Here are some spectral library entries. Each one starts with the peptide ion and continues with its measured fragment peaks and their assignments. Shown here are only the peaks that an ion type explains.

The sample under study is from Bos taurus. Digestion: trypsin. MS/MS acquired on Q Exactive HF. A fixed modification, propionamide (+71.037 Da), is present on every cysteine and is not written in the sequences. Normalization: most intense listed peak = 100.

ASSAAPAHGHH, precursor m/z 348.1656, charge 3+
110.072:55.7 imm H
115.087:7.5 internal AA-CO
131.082:70.2 a2
141.065:6.7 b2-H2O
141.102:11.1 internal AP-CO
143.082:4.7 internal AA
147.076:6.2 internal SS-CO
156.077:56.7 y1
157.061:6.2 internal SS-H2O
159.076:84.8 b2
169.097:10.2 internal AP
175.071:7.1 internal SS
228.097:23.0 b3-H2O
230.113:9.1 internal SAA
244.111:16.4 y4(2+)
246.108:11.0 b3
275.124:6.0 y2-H2O
293.135:6.5 y2
328.156:100.0 y6(2+)
332.144:5.1 y3-H2O
350.157:17.8 y3
363.675:35.4 y7(2+)
399.195:5.9 y8(2+)
403.183:4.7 internal AHGH
442.708:5.9 y9(2+)
487.215:17.2 y4
500.235:17.1 internal PAHGH
558.254:12.7 y5
655.304:39.3 y6
726.335:6.8 y7
Match probability: 99%

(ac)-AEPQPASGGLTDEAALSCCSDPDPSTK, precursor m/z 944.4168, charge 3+
226.119:96.3 internal PQ
243.097:6.1 b2
245.078:5.7 internal DE
248.160:7.4 y2
262.084:5.3 internal SC
335.190:6.9 y3
340.153:4.3 b3
346.126:4.2 internal TDE
377.111:5.9 internal CSD
394.207:17.0 internal PQPA
414.234:7.9 y4-H2O
417.161:4.2 internal TDEA
432.245:100.0 y4
468.209:4.6 b4
481.243:7.1 internal PQPAS
483.253:8.5 internal PASGGL
551.160:4.8 internal CCSD
641.257:4.9 y11(2+)
644.325:75.0 y6
759.344:20.1 y7
828.378:8.0 y8-H2O
846.376:18.0 y8
1020.438:32.6 y9
1182.514:15.4 y23(2+)
1194.482:31.0 y10
1263.513:4.6 y11-H2O
1281.508:59.3 y11
1394.596:18.9 y12
1465.620:12.7 y13
1536.641:5.7 y14
Match probability: 99%

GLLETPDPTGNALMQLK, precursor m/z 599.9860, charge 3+
129.102:28.6 y1-H2O
130.086:11.2 y1-NH3
143.118:100.0 a2
147.113:26.0 y1
171.113:90.5 b2
172.072:8.9 internal GN
181.098:9.2 internal TP-H2O
185.093:16.6 internal PD-CO
199.108:22.6 internal TP
213.087:64.4 internal PD
215.139:26.6 internal LE-CO
231.097:11.0 internal ET
243.109:8.4 internal GNA
243.134:50.3 internal LE
260.107:13.4 internal MQ
260.198:30.9 y2
284.196:35.6 b3
314.134:24.2 internal TPD
344.181:19.0 internal LET
370.243:9.7 y3-H2O
371.227:14.5 y3-NH3
373.188:13.0 internal LMQ
385.246:8.1 a4
388.255:15.7 y3
413.237:8.4 b4
479.265:8.8 y9-H2O(2+)
514.285:10.4 b5
519.296:64.2 y4
527.786:11.1 y10-H2O(2+)
536.793:39.6 y10(2+)
585.304:10.6 y11-H2O(2+)
632.383:54.8 y5
633.825:16.6 y12-H2O(2+)
634.331:18.3 y12-H2O(2+) M+1
642.833:24.7 y12(2+)
684.352:24.8 y13-H2O(2+)
693.356:11.5 y13(2+)
703.413:30.2 y6
817.457:18.3 y7
857.446:10.5 y8-NH3
874.476:58.9 y8
975.530:17.5 y9
1054.562:22.8 y10-H2O
1072.588:48.1 y10
Match probability: 99%

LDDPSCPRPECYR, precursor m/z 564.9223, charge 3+
175.119:14.4 y1
201.124:16.8 a2
229.118:11.7 b2
344.143:6.5 b3
450.539:5.7 y10(3+)
496.241:8.7 y7(2+)
583.256:5.6 y8(2+)
626.783:10.4 y9(2+)
666.798:7.6 y10-NH3(2+)
675.307:100.0 y10(2+)
732.820:12.0 y11(2+)
733.321:14.7 y11(2+) M+1
790.337:19.8 y12(2+)
Match probability: 99%